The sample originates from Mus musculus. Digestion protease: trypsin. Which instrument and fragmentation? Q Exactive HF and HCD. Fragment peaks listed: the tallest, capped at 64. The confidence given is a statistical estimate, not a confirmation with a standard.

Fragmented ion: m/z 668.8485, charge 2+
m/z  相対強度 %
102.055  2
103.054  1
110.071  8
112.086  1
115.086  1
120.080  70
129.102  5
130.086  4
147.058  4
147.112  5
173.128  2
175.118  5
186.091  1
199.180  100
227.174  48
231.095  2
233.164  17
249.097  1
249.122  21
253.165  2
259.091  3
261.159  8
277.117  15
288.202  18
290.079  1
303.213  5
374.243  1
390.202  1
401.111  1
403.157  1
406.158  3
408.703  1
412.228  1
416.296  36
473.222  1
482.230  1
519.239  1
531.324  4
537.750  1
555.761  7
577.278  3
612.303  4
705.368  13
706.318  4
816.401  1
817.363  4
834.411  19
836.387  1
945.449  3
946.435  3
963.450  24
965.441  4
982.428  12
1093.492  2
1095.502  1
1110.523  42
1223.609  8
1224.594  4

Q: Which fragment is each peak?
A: [(147.112, "y1"), (303.213, "y2"), (416.296, "y3"), (531.324, "y4"), (705.368, "y5"), (834.411, "y6"), (963.450, "y7"), (482.230, "y7 2+"), (1110.523, "y8"), (555.761, "y8 2+"), (1223.609, "y9"), (612.303, "y9 2+"), (227.174, "b2"), (374.243, "b3"), (129.102, "y1-H2O"), (130.086, "y1-NH3"), (816.401, "y6-H2O"), (408.703, "y6-H2O 2+"), (945.449, "y7-H2O"), (946.435, "y7-NH3"), (473.222, "y7-H2O 2+"), (1093.492, "y8-NH3"), (199.180, "a2"), (231.095, "EE-CO internal"), (233.164, "LF-CO internal"), (249.122, "FE-CO internal"), (259.091, "EE internal"), (261.159, "LF internal"), (277.117, "FE internal"), (290.079, "C[Propionamide]D internal"), (390.202, "LFE internal"), (406.158, "FEE internal"), (519.239, "LFEE internal"), (102.055, "Imm-E"), (112.086, "Imm-R-NH3"), (120.080, "Imm-F")]

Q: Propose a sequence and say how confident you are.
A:
  ILFEEC[Propionamide]DLRK (very likely, 90%)

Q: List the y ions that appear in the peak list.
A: y1, y2, y3, y4, y5, y6, y7, y8 and y9.

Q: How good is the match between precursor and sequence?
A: m/z (calc) = 668.8501; error = -2.4 ppm.

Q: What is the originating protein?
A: NACHT, LRR and PYD domains-containing protein 3 (Nlrp3, Q8R4B8), residues 478 to 487.